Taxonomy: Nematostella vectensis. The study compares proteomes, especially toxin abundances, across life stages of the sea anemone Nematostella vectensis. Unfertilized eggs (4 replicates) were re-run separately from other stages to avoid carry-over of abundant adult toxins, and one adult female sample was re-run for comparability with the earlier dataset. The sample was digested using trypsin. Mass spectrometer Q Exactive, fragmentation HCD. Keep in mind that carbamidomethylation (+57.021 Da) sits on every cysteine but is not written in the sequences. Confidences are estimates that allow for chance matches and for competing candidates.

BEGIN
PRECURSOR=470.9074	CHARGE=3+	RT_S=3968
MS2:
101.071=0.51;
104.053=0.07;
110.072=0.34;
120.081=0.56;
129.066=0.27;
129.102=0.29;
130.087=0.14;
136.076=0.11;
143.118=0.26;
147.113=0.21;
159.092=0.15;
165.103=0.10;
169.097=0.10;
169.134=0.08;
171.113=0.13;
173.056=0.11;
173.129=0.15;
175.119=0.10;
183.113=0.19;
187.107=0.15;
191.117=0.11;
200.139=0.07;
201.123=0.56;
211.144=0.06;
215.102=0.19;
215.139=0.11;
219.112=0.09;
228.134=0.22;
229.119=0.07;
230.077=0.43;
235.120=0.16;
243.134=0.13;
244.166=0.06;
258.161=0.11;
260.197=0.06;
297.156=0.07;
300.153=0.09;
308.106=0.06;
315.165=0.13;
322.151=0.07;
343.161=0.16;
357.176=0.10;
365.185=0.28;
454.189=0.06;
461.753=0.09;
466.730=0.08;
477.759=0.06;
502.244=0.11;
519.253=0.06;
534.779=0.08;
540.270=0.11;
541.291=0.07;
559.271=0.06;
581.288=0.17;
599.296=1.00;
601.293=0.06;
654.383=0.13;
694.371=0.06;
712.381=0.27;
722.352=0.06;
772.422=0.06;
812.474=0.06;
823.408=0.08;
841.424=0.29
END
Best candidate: GAVDGGLEIPHSMK
Confidence in the match: 0.99
Modifications: none | Elemental formula: C60H99N17O20S | Theoretical neutral mass: 1409.6973 Da | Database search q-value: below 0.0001 | Residues whose order the peaks leave open: G1-A2, S12-M13
Identified fragments: 147.113 [y1+], 365.185 [y3+], 502.244 [y4+], 599.296 [y5+], 300.153 [y5++], 712.381 [y6+], 841.424 [y7+], 477.759 [y8++], 534.779 [y10++], 129.066 [b2+], 228.134 [b3+], 343.161 [b4+], 129.102 [y1-H2O+], 130.087 [y1-NH3+], 581.288 [y5-H2O+], 694.371 [y6-H2O+], 823.408 [y7-H2O+], 101.071 [a2+], 200.139 [a3+], 315.165 [a4+], 143.118 [int. AV-CO], 171.113 [int. AV], 173.056 [int. DG], 187.107 [int. VD-CO], 211.144 [int. IP], 215.102 [int. VD], 215.139 [int. LE-CO], 230.077 [int. DGG], 235.120 [int. PH], 243.134 [int. LE], 322.151 [int. PHS], 357.176 [int. GGLE], 104.053 [imm(M)], 110.072 [imm(H)]